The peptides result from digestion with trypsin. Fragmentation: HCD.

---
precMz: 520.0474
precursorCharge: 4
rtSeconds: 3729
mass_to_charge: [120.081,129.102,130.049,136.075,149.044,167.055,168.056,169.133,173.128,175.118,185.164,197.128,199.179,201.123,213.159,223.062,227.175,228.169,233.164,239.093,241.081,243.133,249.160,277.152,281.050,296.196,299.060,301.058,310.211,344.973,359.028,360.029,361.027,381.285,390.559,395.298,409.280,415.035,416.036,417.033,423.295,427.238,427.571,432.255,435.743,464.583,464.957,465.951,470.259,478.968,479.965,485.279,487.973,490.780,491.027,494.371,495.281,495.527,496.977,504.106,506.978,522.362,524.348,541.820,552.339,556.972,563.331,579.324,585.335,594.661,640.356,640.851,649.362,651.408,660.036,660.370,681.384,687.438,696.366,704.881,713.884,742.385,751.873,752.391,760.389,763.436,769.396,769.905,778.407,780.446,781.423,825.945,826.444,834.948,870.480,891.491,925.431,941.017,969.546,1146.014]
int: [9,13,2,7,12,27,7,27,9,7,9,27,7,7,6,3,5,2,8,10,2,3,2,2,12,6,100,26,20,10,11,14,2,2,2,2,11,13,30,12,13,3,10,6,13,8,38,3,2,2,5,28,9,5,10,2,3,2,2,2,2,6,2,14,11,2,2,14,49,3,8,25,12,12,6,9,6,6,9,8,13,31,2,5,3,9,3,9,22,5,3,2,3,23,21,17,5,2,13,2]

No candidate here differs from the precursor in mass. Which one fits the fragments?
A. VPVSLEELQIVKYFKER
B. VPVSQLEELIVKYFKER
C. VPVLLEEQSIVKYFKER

Which one? C, VPVLLEEQSIVKYFKER. Matched b and y ions: 15 for A, 15 for B and 26 for C.

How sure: almost certain, 99%
Identified fragments:
m/z 120.081: Imm-F
m/z 136.075: Imm-Y
m/z 169.133: a2
m/z 173.128: SI-28 internal
m/z 175.118: y1
m/z 185.164: VL-28 internal
m/z 197.128: b2
m/z 199.179: LL-28 internal
m/z 201.123: SI internal
m/z 213.159: VL internal
m/z 227.175: LL internal
m/z 228.169: VK internal
m/z 243.133: LE internal
m/z 296.196: b3
m/z 310.211: PVL internal
m/z 381.285: a4
m/z 390.559: y9^3
m/z 409.280: b4
m/z 423.295: PVLL internal
m/z 432.255: y3
m/z 435.743: y6^2
m/z 485.279: y7^2
m/z 494.371: a5
m/z 495.281: y16^4
m/z 495.527: y16^4 isotope
m/z 522.362: b5
m/z 541.820: y8^2
m/z 552.339: PVLLE internal
m/z 556.972: y13^3
m/z 579.324: y4
m/z 585.335: y9^2
m/z 594.661: y14^3
m/z 640.356: y10-18^2
m/z 640.851: y10-17^2
m/z 649.362: y10^2
m/z 651.408: b6
m/z 660.036: y16^3
m/z 660.370: y16^3 isotope
m/z 681.384: PVLLEE internal
m/z 704.881: y11-18^2
m/z 713.884: y11^2
m/z 742.385: y5
m/z 769.396: y12-18^2
m/z 778.407: y12^2
m/z 780.446: b7
m/z 825.945: y13-18^2
m/z 826.444: y13-17^2
m/z 834.948: y13^2
m/z 870.480: y6
m/z 891.491: y14^2
m/z 941.017: y15^2
m/z 969.546: y7